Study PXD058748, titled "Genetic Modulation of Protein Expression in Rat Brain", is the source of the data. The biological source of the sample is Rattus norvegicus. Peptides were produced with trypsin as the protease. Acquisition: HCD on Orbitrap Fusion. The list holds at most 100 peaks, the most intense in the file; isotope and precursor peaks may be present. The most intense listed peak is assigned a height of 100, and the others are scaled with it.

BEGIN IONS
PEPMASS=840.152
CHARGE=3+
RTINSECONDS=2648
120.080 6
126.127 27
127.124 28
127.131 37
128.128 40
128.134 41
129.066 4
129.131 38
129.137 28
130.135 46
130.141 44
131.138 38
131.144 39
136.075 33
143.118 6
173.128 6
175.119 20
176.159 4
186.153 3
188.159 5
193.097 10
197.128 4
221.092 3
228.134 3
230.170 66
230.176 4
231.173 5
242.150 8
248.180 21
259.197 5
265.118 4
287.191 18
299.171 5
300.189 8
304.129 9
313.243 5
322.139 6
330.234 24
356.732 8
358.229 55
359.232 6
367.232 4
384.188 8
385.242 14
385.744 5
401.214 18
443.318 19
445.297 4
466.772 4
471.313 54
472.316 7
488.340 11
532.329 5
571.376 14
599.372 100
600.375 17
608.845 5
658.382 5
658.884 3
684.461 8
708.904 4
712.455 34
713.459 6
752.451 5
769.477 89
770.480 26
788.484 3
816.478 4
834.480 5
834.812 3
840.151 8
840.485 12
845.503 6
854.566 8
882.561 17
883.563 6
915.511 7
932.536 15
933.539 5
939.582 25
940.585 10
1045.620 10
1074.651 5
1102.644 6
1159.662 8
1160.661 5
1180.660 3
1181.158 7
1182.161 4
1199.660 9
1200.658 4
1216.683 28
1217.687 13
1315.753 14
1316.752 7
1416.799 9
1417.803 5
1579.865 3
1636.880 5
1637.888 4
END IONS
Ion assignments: [(175.119, "y1"), (401.214, "y3"), (845.503, "y5"), (932.536, "y6"), (466.772, "y6²⁺"), (1045.620, "y7"), (1159.662, "y8"), (1216.683, "y9"), (608.845, "y9²⁺"), (1315.753, "y10"), (658.382, "y10²⁺"), (1416.799, "y11"), (708.904, "y11²⁺"), (1579.865, "y12"), (1636.880, "y13"), (287.191, "b1"), (358.229, "b2"), (471.313, "b3"), (599.372, "b4"), (712.455, "b5"), (769.477, "b6"), (882.561, "b7"), (939.582, "b8"), (1102.644, "b9"), (384.188, "y3-NH3"), (915.511, "y6-NH3"), (1199.660, "y9-NH3"), (752.451, "b6-NH3"), (259.197, "a1"), (330.234, "a2"), (443.318, "a3"), (571.376, "a4"), (684.461, "a5"), (854.566, "a7"), (1074.651, "a9"), (834.480, "parent-NH3³⁺"), (840.151, "parent³⁺"), (193.097, "int(GY-CO)"), (221.092, "int(GY)"), (228.134, "int(NL)"), (242.150, "int(IQ)"), (265.118, "int(YT)"), (299.171, "int(QLG)"), (304.129, "int(GYT-H2O)"), (322.139, "int(GYT)"), (445.297, "int(SK[TMT6plex])"), (532.329, "int(SSK[TMT6plex])"), (136.075, "immonium Y"), (230.170, "whole tag"), (126.127, "reporter"), (127.124, "reporter"), (127.131, "reporter"), (128.128, "reporter"), (128.134, "reporter"), (129.131, "reporter"), (129.137, "reporter"), (130.135, "reporter"), (130.141, "reporter"), (131.138, "reporter"), (131.144, "reporter"), (231.173, "whole tag 13C"), (359.232, "b2 13C"), (472.316, "b3 13C"), (600.375, "b4 13C"), (658.884, "y10²⁺ 13C"), (713.459, "b5 13C"), (770.480, "b6 13C"), (834.812, "parent-NH3³⁺ 13C"), (840.485, "parent³⁺ 13C"), (883.563, "b7 13C"), (933.539, "y6 13C"), (940.585, "b8 13C"), (1160.661, "y8 13C"), (1200.658, "y9-NH3 13C"), (1217.687, "y9 13C"), (1316.752, "y10 13C"), (1417.803, "y11 13C"), (1637.888, "y13 13C")]
Peptide matches:
1. [TMT6plex]-GAIQLGIGYTVGNLSSK[TMT6plex]PER, 99%
PTMs: a TMT 6/10/11-plex tag on the N-terminus and a TMT 6/10/11-plex tag on K17; Explained intensity: 91%; Cleavages seen: 17 of 19; Source protein: Phosphatidylinositol 4-phosphate 5-kinase type-1 gamma (Pip5k1c, Q5I6B8); Protein positions: 81-100; Observed mass: 2517.434 Da